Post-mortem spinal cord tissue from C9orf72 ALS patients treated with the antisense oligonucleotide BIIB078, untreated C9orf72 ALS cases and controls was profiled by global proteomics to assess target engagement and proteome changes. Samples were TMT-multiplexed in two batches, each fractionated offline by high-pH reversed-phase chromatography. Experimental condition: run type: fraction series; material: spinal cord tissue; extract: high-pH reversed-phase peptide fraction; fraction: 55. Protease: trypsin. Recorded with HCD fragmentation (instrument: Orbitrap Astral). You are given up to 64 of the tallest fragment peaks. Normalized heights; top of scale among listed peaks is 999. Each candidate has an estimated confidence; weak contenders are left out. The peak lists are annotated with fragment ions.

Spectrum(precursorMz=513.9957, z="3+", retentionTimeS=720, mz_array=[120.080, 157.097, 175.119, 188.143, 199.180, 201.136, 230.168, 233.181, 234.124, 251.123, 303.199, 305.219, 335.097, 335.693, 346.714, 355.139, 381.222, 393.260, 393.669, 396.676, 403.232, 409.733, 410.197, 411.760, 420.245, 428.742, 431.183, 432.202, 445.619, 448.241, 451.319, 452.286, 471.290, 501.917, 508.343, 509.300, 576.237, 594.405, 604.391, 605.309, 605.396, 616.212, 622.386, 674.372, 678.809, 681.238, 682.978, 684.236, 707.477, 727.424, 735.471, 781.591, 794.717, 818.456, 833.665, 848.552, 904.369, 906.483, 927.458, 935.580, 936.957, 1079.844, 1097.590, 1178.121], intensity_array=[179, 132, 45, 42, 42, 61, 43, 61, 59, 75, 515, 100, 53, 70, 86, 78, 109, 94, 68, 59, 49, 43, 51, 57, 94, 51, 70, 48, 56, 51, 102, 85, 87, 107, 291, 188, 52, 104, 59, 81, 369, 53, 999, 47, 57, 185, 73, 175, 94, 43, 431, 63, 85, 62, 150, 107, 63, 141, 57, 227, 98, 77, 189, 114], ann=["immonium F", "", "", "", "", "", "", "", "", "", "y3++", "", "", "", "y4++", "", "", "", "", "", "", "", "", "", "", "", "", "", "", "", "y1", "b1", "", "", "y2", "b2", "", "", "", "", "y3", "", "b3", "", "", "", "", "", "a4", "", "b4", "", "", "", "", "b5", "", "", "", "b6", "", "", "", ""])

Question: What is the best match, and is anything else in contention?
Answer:
#1 [TMTpro]-FGLLLSPGK[TMTpro]: secure, 99%

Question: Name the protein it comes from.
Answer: Rab GTPase-activating protein 1 (RABGAP1, Q9Y3P9), residues 347 to 355.